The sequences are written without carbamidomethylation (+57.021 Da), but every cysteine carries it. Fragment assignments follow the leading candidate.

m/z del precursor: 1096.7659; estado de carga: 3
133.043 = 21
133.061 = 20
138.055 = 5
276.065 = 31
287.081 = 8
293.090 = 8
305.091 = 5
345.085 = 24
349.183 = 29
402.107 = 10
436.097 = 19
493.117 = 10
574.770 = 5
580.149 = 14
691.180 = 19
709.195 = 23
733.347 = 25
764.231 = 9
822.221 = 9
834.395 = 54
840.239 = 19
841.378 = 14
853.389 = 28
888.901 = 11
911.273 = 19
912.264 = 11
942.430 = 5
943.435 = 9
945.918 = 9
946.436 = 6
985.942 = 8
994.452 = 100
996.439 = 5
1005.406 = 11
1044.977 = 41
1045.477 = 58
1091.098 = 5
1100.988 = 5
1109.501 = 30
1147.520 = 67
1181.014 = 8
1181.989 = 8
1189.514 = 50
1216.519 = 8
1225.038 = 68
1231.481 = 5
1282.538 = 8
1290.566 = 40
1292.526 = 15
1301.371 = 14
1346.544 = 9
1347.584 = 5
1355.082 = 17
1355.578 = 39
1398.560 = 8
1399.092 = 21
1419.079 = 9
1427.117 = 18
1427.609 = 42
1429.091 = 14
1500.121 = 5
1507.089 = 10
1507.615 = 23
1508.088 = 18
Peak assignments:
m/z 349.183: y3 +SSR
m/z 733.347: y7
m/z 834.395: y8 +T
m/z 1147.520: y11 +PTD
m/z 853.389: y16++
m/z 888.901: y17++ +A
m/z 945.918: y18++ +N
m/z 994.452: y19++ +P
m/z 1044.977: y20++ +T
m/z 1109.501: y21++ +E
m/z 1189.514: y22++ +C
m/z 1225.038: y23++ +A
m/z 1290.566: y24++ +M
m/z 1355.082: y25++ +E
m/z 1427.117: y27++ +GS
m/z 1507.089: y28++ +C
m/z 276.065: b2 +DC
m/z 436.097: b3 +C
m/z 493.117: b4 +G
m/z 580.149: b5 +S
m/z 709.195: b6 +E
m/z 840.239: b7 +M
m/z 911.273: b8 +A
m/z 1301.371: b11 +CET
m/z 985.942: y19-NH3++
m/z 1100.988: y21-NH3++
m/z 1181.014: y22-NH3++
m/z 1216.519: y23-NH3++
m/z 1346.544: y25-NH3++
m/z 691.180: b6-H2O
m/z 822.221: b7-H2O
m/z 1091.098: precursor-NH3+++
m/z 287.081: CGS-H2O internal
m/z 305.091: CGS internal
m/z 133.043: imm(C(cam))
m/z 1045.477: y20++ isotope
m/z 1355.578: y25++ isotope
m/z 1427.609: y27++ isotope
Peptide call: DCCGSEMACETPNAGTREDPTDTPATDSSR
Confidence in the match: secure
Lower-ranked matches: nothing close
Modifications: only the fixed ones
Share of listed intensity explained: 78%
Bond coverage: 17 of 29
Protein: DDB1- and CUL4-associated factor 5 (DCAF5, Q96JK2)
Observed mass: 3287.276 Da
Residues the ladder does not order: D1-C2, G15-D19, P20-D22, P24-D27, S28-R30

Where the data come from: The biological material was derived from Homo sapiens. Sample conditions: extract: whole proteome; method: triplex SILAC (light/medium/heavy), basic reversed-phase fractionation, Q Exactive; silac mix: light DMSO, medium lenalidomide 1 uM, heavy lenalidomide 10 uM; fraction: 05. Proteolysis was carried out with trypsin. Fragmentation technique: HCD.